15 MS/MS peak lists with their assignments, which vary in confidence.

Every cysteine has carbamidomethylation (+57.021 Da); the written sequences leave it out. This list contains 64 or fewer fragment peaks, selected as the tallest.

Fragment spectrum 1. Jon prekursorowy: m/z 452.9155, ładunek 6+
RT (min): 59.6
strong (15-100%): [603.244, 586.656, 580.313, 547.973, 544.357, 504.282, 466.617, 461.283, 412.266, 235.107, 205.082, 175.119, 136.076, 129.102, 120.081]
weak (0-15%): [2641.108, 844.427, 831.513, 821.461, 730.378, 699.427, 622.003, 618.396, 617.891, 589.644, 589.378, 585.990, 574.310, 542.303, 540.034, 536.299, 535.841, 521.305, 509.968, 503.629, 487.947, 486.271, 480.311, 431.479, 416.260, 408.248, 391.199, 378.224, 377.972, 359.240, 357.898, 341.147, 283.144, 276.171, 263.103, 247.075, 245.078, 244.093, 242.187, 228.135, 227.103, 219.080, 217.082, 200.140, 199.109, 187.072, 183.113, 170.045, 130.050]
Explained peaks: 120.081 (imm(F)) | 136.076 (imm(Y)) | 175.119 (y1+) | 199.109 (internal PE-CO) | 200.140 (internal AK) | 217.082 (internal DE-CO) | 227.103 (internal PE) | 228.135 (internal NL) | 235.107 (a2+) | 242.187 (internal KL) | 244.093 (internal EN) | 245.078 (internal DE) | 263.103 (b2+) | 276.171 (internal FK) | 341.147 (internal PEN) | 359.240 (y6++) | 391.199 (b3+) | 412.266 (y10+++) | 416.260 (y7++) | 461.283 (y4+) | 466.617 (y11+++) | 480.311 (y8++) | 486.271 (b4-H2O+) | 504.282 (b4+) | 535.841 (y9-NH3++) | 544.357 (y9++) | 547.973 (y13+++) | 585.990 (y14+++) | 589.378 (y5+) | 617.891 (y10++) | 618.396 (y10++ isotope) | 699.427 (y11++) | 730.378 (b6+) | 821.461 (y13++) | 831.513 (y7+) | 844.427 (b7+)
Rank 1: DFKLPENLNDEYFKKNKKSAKR
Assignment confidence: 99%
Organism: Trichoplusia ni | Observed mass: 2711.449 Da

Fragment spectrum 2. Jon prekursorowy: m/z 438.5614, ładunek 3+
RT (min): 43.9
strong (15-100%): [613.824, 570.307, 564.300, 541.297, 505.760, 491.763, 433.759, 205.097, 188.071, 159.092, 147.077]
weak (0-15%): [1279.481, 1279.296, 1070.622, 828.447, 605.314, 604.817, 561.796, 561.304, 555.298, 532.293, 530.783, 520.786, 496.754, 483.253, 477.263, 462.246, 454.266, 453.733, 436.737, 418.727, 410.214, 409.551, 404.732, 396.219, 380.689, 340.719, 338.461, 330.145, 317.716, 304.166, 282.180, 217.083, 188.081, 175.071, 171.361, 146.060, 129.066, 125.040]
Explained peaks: 147.077 (a2+) | 159.092 (imm(W)) | 175.071 (b2+) | 205.097 (y1+) | 217.083 (internal TD) | 304.166 (y2+) | 380.689 (b7++) | 409.551 (y10+++) | 433.759 (y6++) | 496.754 (b9-H2O++) | 505.760 (b9++) | 555.298 (b10++) | 561.304 (y9-H2O++) | 561.796 (y9-NH3++) | 570.307 (y9++) | 604.817 (y10-H2O++) | 605.314 (y10-NH3++) | 613.824 (y10++)
Rank 1: SSGTDRRLHVW
Assignment confidence: 99%
Organism: Trichoplusia ni | Observed mass: 1312.662 Da

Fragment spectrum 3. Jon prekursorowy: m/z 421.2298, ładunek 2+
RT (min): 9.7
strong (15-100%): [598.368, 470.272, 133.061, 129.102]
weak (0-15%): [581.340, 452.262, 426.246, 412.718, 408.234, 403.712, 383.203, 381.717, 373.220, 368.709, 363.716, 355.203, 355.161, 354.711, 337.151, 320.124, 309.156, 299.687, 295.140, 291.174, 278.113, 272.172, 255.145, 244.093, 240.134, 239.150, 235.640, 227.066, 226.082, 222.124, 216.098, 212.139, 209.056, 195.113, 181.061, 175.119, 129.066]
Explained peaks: 175.119 (y1+) | 216.098 (a2+) | 226.082 (b2-H2O+) | 227.066 (b2-NH3+) | 235.640 (y4++) | 244.093 (b2+) | 255.145 (y2-NH3+) | 272.172 (y2+) | 291.174 (y5-NH3++) | 299.687 (y5++) | 354.711 (y6-H2O++) | 355.161 (b3-NH3+) | 363.716 (y6++) | 373.220 (y3+) | 412.718 (precursor-NH3++) | 452.262 (y4-H2O+) | 470.272 (y4+) | 581.340 (y5-NH3+) | 598.368 (y5+)
Rank 1: DQKPTPR
Assignment confidence: 99%
Organism: Trichoplusia ni | Observed mass: 840.445 Da

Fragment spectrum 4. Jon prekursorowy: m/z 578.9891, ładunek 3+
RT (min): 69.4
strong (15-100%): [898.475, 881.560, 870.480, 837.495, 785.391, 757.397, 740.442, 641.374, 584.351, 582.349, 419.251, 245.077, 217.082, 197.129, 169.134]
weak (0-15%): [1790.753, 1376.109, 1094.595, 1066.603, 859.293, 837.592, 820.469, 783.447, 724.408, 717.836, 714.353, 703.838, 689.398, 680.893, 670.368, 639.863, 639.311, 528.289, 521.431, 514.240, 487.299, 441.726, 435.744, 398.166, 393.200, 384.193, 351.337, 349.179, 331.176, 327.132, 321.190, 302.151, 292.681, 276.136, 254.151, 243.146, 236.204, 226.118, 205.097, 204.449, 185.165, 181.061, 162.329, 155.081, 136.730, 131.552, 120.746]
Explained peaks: 155.081 (internal GP) | 169.134 (internal PV-CO) | 197.129 (internal PV) | 226.118 (internal GPA) | 254.151 (internal PVG) | 292.681 (y5++) | 321.190 (y6++) | 384.193 (b9-H2O++) | 393.200 (b9++) | 419.251 (y8++) | 487.299 (y4+) | 514.240 (b6+) | 584.351 (y5+) | 641.374 (y6+) | 714.353 (b8+) | 740.442 (y7+) | 757.397 (a9+) | 785.391 (b9+) | 820.469 (y8-NH3+) | 837.495 (y8+) | 870.480 (a10+) | 898.475 (b10+) | 1066.603 (a12+) | 1094.595 (b12+)
Rank 1: DGGAGRVTAIPVGPAQRL
Assignment confidence: 90%
Organism: Trichoplusia ni | Observed mass: 1733.945 Da

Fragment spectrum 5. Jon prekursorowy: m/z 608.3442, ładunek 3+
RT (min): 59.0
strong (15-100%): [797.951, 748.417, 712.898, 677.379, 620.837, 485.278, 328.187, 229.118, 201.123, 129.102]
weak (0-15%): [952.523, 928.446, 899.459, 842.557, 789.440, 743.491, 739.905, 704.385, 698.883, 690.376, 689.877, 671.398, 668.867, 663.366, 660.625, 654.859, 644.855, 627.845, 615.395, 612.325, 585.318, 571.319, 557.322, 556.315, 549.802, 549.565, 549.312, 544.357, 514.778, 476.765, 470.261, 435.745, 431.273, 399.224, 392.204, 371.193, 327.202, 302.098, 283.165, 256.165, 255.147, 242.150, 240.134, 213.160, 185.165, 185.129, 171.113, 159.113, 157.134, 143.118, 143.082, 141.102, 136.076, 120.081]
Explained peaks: -
Rank 1: unidentified
Observed mass: 1822.011 Da

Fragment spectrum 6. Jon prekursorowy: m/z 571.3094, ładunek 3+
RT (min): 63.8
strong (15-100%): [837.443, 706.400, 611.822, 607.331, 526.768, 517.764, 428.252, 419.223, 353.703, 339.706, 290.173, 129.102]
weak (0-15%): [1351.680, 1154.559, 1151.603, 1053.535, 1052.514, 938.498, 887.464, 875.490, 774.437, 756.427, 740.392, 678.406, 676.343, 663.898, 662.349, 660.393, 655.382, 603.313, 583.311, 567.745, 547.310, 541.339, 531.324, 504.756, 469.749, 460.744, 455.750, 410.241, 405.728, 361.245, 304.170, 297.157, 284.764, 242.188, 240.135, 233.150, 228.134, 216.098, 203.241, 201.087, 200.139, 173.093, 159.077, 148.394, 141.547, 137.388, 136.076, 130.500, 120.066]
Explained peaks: 120.066 (y1+) | 173.093 (a2+) | 200.139 (internal NL-CO) | 201.087 (b2+) | 216.098 (internal TN) | 228.134 (internal NL) | 233.150 (y2+) | 242.188 (internal KL) | 304.170 (b5++) | 353.703 (b6++) | 361.245 (y3+) | 419.223 (b7++) | 428.252 (internal LGEK) | 460.744 (b8-H2O++) | 469.749 (b8++) | 517.764 (b9-H2O++) | 526.768 (b9++) | 547.310 (y5+) | 583.311 (b10++) | 603.313 (b11-NH3++) | 607.331 (b5+) | 611.822 (b11++) | 660.393 (y6+) | 676.343 (b12++) | 678.406 (a6+) | 706.400 (b6+) | 740.392 (b13++) | 756.427 (y13++) | 774.437 (y7+) | 837.443 (b7+) | 875.490 (y8+) | 1351.680 (b12+)
Rank 1: AELRHVMTNLGEKLT
Assignment confidence: 99%
Organism: Trichoplusia ni | Observed mass: 1710.906 Da

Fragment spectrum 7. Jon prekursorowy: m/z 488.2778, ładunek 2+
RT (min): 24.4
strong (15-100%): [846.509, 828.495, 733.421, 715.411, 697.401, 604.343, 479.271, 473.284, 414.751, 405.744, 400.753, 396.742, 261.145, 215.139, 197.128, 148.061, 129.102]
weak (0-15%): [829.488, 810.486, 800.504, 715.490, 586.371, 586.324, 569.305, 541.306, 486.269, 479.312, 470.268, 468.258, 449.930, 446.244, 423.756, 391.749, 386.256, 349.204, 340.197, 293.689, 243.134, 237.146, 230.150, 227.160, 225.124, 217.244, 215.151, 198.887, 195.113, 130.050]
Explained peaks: 130.050 (y1-H2O+) | 148.061 (y1+) | 215.139 (a2+) | 225.124 (b2-H2O+) | 230.150 (internal TK) | 243.134 (b2+) | 261.145 (y2+) | 349.204 (b6-H2O++) | 405.744 (b7-H2O++) | 414.751 (b7++) | 423.756 (y7++) | 468.258 (b4-H2O+) | 473.284 (internal SRTK) | 479.271 (precursor-H2O++) | 486.269 (b4+) | 569.305 (b5-H2O+) | 697.401 (b6-H2O+) | 715.411 (b6+) | 733.421 (y6+) | 800.504 (a7+) | 810.486 (b7-H2O+) | 828.495 (b7+) | 846.509 (y7+)
Rank 1: ELSRTKIE
Assignment confidence: 99%
Observed mass: 974.541 Da

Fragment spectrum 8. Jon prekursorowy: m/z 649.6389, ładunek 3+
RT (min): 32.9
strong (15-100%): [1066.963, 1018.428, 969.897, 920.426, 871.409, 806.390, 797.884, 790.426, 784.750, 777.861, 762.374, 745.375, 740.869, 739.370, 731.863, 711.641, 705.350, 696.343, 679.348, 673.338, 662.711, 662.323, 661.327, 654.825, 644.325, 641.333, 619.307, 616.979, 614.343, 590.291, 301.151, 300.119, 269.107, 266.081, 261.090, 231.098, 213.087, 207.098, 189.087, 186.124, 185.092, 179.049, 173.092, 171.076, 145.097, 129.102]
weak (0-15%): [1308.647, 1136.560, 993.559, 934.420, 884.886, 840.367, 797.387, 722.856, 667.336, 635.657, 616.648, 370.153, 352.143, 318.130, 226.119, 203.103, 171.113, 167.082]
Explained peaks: 186.124 (b2+) | 189.087 (y2-H2O+) | 207.098 (y2+) | 301.151 (b3+) | 318.130 (y3-H2O+) | 619.307 (b11++) | 654.825 (b12++) | 696.343 (b13-H2O++) | 705.350 (b13++) | 731.863 (b14-H2O++) | 740.869 (b14++) | 797.387 (b15-H2O++) | 797.884 (b15-H2O++ isotope) | 806.390 (b15++) | 1136.560 (b10+) | 1308.647 (b12+)
Rank 1: GKDKGKYTEETATAMETS
Assignment confidence: 99%
Organism: Trichoplusia ni | Observed mass: 1945.895 Da

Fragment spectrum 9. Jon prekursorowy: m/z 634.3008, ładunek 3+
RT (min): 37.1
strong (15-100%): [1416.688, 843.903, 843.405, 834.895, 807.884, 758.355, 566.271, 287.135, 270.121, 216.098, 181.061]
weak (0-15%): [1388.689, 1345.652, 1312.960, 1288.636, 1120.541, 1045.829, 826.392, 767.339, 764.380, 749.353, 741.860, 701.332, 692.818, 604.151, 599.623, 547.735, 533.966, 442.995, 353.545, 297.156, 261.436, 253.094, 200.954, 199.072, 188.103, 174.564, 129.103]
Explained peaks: 188.103 (a2+) | 199.072 (b2-NH3+) | 216.098 (b2+) | 253.094 (y2-NH3+) | 270.121 (y2+) | 287.135 (b3+) | 297.156 (internal PAQ) | 566.271 (y5+) | 692.818 (y12-NH3++) | 701.332 (y12++) | 749.353 (y13-H2O++) | 758.355 (y13++) | 767.339 (y7+) | 807.884 (y14++) | 834.895 (y15-NH3++) | 843.405 (y15++) | 843.903 (y15++ isotope)
Rank 1: SQAVNFRTTENSPAQHN
Assignment confidence: 90%
Organism: Trichoplusia ni | Observed mass: 1899.881 Da

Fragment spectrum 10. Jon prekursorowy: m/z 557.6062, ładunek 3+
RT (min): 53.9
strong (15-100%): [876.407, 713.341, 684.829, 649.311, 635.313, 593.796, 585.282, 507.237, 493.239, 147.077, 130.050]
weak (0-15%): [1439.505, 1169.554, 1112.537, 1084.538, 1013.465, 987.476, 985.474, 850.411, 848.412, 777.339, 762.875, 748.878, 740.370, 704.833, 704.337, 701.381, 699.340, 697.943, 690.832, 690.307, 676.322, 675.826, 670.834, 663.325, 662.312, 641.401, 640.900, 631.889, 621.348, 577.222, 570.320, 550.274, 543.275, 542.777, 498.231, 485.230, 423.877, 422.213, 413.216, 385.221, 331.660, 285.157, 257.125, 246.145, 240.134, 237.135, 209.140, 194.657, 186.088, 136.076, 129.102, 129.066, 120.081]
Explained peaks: 129.066 (y1-H2O+) | 130.050 (y1-NH3+) | 147.077 (y1+) | 186.088 (internal GQ) | 209.140 (internal VH-CO) | 237.135 (internal VH) | 246.145 (y2+) | 257.125 (internal GQA) | 285.157 (y3-H2O+) | 422.213 (internal HVGQ) | 498.231 (b8-H2O++) | 507.237 (b8++) | 577.222 (b4+) | 585.282 (b10++) | 649.311 (b11++) | 662.312 (a5+) | 675.826 (b12-H2O++) | 676.322 (b12-NH3++) | 684.829 (b12++) | 690.307 (b5+) | 704.337 (b13-H2O++) | 704.833 (b13-NH3++) | 713.341 (b13++) | 762.875 (b14++) | 777.339 (b6+) | 848.412 (a7+) | 876.407 (b7+) | 985.474 (a8+) | 1013.465 (b8+) | 1084.538 (a9+) | 1112.537 (b9+) | 1169.554 (b10+)
Rank 1: MRECISVHVGQAGVQ
Assignment confidence: 99%
Organism: Trichoplusia ni | Observed mass: 1669.797 Da

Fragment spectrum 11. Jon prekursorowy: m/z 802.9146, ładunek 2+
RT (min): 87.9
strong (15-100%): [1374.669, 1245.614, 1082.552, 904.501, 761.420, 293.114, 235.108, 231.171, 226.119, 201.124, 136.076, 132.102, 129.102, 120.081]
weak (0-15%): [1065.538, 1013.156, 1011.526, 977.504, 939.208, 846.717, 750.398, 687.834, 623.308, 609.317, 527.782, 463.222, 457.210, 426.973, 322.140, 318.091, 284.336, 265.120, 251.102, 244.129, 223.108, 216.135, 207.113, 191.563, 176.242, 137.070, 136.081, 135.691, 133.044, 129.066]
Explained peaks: 120.081 (imm(F)) | 132.102 (y1+) | 136.076 (imm(Y)) | 201.124 (internal IS) | 207.113 (internal YA-CO) | 216.135 (a2+) | 223.108 (internal SY-CO) | 226.119 (b2-H2O+) | 231.171 (y2+) | 235.108 (internal YA) | 244.129 (b2+) | 251.102 (internal SY) | 265.120 (internal YE-CO) | 293.114 (internal YE) | 322.140 (internal SYA) | 463.222 (internal AYEV) | 623.308 (b10++) | 687.834 (b11++) | 761.420 (b6+) | 1082.552 (b9+) | 1245.614 (b10+) | 1374.669 (b11+)
Rank 1: DKFKEISYAYEVL
Assignment confidence: 98%
Organism: Trichoplusia ni | Observed mass: 1603.815 Da

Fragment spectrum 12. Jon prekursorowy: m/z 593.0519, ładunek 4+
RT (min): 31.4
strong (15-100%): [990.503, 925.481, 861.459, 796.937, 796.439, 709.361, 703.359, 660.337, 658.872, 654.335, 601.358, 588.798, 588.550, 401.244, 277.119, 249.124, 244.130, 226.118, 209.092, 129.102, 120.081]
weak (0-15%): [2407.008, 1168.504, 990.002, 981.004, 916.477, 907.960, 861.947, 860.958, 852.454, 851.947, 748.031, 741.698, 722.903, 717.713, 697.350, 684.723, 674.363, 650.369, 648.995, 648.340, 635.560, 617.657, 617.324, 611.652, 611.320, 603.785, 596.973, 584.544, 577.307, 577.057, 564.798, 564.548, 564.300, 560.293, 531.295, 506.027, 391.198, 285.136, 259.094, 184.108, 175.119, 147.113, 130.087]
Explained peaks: 120.081 (imm(F)) | 129.102 (y1-H2O+) | 130.087 (y1-NH3+) | 147.113 (y1+) | 226.118 (b2-H2O+) | 244.130 (b2+) | 249.124 (internal FE-CO) | 259.094 (internal EE) | 277.119 (internal FE) | 391.198 (b3+) | 401.244 (y11+++) | 531.295 (y14+++) | 564.300 (y19++++) | 564.548 (y19++++ isotope) | 564.798 (y19++++ 2nd isotope) | 588.550 (precursor-H2O++++) | 588.798 (precursor-NH3++++) | 601.358 (y11++) | 617.324 (y16+++) | 617.657 (y16+++ isotope) | 658.872 (y12++) | 660.337 (y17+++) | 709.361 (y18+++) | 722.903 (y13++) | 741.698 (b19+++) | 796.439 (y14++) | 796.937 (y14++ isotope) | 851.947 (y15-H2O++) | 852.454 (y15-NH3++) | 860.958 (y15++) | 861.459 (y15++ isotope) | 916.477 (y16-H2O++) | 925.481 (y16++) | 981.004 (y17-H2O++) | 990.002 (y17++) | 990.503 (y17++ isotope)
Rank 1: DKFEEEFQN(deam)GRGKAREKTAK
Assignment confidence: 90%
Organism: Trichoplusia ni | Observed mass: 2368.178 Da

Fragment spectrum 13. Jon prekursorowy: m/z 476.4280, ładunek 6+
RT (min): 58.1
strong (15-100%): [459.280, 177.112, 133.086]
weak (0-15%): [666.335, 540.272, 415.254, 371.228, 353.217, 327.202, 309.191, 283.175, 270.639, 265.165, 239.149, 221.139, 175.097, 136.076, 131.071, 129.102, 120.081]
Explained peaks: 120.081 (imm(F)) | 136.076 (imm(Y)) | 270.639 (y4++) | 459.280 (b12+++) | 540.272 (y4+) | 666.335 (y11++)
Rank 1: DKKVLRGYLKSSFGLRSSQYPHRM
Assignment confidence: 60%
Observed mass: 2852.524 Da

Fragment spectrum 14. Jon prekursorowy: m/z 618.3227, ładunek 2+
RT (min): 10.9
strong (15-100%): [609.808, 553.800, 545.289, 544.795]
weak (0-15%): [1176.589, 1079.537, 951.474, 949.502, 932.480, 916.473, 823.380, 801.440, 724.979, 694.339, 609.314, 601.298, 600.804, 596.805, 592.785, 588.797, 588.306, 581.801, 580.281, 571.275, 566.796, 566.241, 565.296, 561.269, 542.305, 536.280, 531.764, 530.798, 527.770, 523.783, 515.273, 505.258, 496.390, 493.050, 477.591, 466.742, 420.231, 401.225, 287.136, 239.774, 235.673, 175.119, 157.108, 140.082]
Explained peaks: 287.136 (y2-NH3+) | 401.225 (b6++) | 466.742 (b7++) | 536.280 (b8-NH3++) | 542.305 (b4+) | 544.795 (b8++) | 566.241 (y4+) | 609.314 (precursor-H2O++) | 609.808 (precursor-NH3++) | 694.339 (y5+) | 801.440 (b6+) | 823.380 (y6+) | 932.480 (b7+) | 951.474 (y7+) | 1079.537 (y8+)
Rank 1: RQKEKMMRE
Assignment confidence: 99%
Organism: Trichoplusia ni | Observed mass: 1234.631 Da

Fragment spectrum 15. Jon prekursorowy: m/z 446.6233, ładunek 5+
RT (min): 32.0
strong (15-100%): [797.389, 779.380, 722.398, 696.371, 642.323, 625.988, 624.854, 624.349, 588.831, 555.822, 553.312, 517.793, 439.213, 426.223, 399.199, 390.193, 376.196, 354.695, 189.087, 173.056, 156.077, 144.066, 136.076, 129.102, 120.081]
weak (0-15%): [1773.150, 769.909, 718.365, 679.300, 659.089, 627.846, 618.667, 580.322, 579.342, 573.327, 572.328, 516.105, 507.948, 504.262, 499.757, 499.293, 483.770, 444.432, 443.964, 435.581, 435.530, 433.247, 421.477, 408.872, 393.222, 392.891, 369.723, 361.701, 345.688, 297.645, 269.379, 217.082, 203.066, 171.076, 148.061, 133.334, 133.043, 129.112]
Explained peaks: 120.081 (imm(F)) | 129.112 (imm(R)) | 133.043 (imm(C(cam))) | 156.077 (y1+) | 189.087 (a2+) | 217.082 (b2+) | 392.891 (y10+++) | 517.793 (y8++) | 553.312 (y9++) | 580.322 (y10-NH3++) | 588.831 (y10++) | 624.349 (y11++) | 624.854 (y11++ isotope) | 696.371 (y13++) | 769.909 (y14++)
Rank 1: DTCGRTFGSAAAMKRHARVH
Assignment confidence: 90%
Organism: Trichoplusia ni | Observed mass: 2228.080 Da

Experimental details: Species of origin: Trichoplusia ni. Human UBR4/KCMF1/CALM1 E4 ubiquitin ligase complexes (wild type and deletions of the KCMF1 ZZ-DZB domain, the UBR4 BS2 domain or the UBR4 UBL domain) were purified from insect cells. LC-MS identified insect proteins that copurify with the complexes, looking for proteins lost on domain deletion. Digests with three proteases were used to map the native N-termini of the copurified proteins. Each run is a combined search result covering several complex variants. The sample: strain: High Five cells; material: purified recombinant human UBR4/KCMF1/CALM1 complex with copurified insect proteins; extract: HisTrap affinity and size-exclusion purification. Protein digestion was performed with Asp-N. The mass spectrometer used was Orbitrap Exploris 480, with HCD as the fragmentation method.